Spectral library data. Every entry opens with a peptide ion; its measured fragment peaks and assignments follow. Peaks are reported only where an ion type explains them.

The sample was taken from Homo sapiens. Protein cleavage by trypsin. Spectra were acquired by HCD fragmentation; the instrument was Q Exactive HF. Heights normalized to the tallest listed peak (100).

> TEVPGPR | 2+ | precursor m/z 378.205
[70.066 13] = immonium P
[72.081 26] = immonium V
[74.060 13] = a_1
[84.045 4] = immonium E-H2O
[102.055 4] = immonium E
[112.087 2] = immonium R-NH3
[155.081 3] = internal PG
[157.108 1] = y_1-H2O
[158.092 1] = y_1-NH3
[175.118 7] = y_1
[203.102 63] = a_2
[213.086 3] = b_2-H2O
[213.626 20] = y_4^2
[231.097 100] = b_2
[255.144 5] = y_2-NH3
[263.160 2] = y_5^2
[272.170 3] = y_2
[312.164 3] = y_3-NH3
[329.192 5] = y_3
[330.164 2] = b_3
[409.217 10] = y_4-NH3
[426.244 76] = y_4
[508.288 1] = y_5-NH3
[525.312 13] = y_5
Est. probability: 99%

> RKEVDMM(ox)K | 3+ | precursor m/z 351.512
[74.061 7] = y_1^2
[84.045 17] = immonium E-H2O
[84.082 100] = immonium K-NH3
[102.056 14] = immonium E
[104.053 21] = immonium M
[112.088 12] = immonium R-NH3
[129.103 77] = y_1-H2O
[130.087 31] = y_1-NH3
[147.113 43] = y_1
[198.622 17] = b_3-H2O^2
[207.627 22] = b_3^2
[230.151 18] = y_2-CH4SO
[257.162 12] = b_4^2
[268.177 9] = b_2-NH3
[285.205 18] = b_2
[294.149 14] = y_2
[314.676 15] = b_5^2
[330.180 32] = prec-CH4SO^3
[361.190 12] = y_3-CH4SO
[386.251 11] = a_3
[414.245 25] = b_3
[425.190 10] = y_3
[476.217 26] = y_4-CH4SO
[540.218 18] = y_4
[628.340 9] = b_5
Est. probability: 90%
Other possibilities: RKEVDM(ox)MK [5%]